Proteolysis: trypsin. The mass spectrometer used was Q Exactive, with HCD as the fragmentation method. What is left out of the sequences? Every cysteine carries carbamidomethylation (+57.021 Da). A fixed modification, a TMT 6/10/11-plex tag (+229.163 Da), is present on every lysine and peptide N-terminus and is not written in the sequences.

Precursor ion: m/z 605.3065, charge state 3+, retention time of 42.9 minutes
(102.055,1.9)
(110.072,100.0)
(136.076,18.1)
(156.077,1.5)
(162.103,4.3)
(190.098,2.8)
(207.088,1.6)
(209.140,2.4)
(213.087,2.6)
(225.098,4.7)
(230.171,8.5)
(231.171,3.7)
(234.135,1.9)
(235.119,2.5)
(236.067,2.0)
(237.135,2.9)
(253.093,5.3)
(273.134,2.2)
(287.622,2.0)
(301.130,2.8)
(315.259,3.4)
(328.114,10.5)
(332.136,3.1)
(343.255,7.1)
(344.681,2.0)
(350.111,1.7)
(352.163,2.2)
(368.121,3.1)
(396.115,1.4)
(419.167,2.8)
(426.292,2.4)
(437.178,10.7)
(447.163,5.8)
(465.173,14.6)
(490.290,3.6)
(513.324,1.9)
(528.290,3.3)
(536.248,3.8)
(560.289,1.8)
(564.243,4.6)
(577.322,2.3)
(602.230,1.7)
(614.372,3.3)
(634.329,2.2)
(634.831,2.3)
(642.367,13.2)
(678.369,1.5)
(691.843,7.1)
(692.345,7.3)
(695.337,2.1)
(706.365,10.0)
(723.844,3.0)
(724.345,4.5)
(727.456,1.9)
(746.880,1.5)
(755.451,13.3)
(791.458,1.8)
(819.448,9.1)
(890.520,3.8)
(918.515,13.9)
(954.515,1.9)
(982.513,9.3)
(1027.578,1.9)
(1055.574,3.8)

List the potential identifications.
LM[+15.9949]SELYHPDDHVL, 99%

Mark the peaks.
y2 = 231.171, y6 = 695.337, b1 = 343.255, b2 = 490.290, b3 = 577.322, b4 = 706.365, b5 = 819.448, b6 = 982.513, b7++ = 560.289, b10++ = 723.844, b2-CH4SO = 426.292, b3-CH4SO = 513.324, b4-CH4SO = 642.367, b5-CH4SO = 755.451, b6-CH4SO = 918.515, b7-CH4SO = 1055.574, a1 = 315.259, a4 = 678.369, a5 = 791.458, a6 = 954.515, int. HV-CO = 209.140, int. PD = 213.087, int. DH-CO = 225.098, int. HP = 235.119, int. HV = 237.135, int. DH = 253.093, int. YH-CO = 273.134, int. YH = 301.130, int. PDD = 328.114, int. DHV = 352.163, int. DDH = 368.121, int. HPDD = 465.173, int. PDDHV = 564.243, imm. E = 102.055, imm. H = 110.072, imm. Y = 136.076, tag ion = 230.171, b10++ isotope = 724.345

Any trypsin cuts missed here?
No missed sites.

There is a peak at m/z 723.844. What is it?
For m/z 723.844, the assignment is b10++: the first 10 residues (LMSELYHPDD), charge 2+.

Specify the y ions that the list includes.
y2 and y6.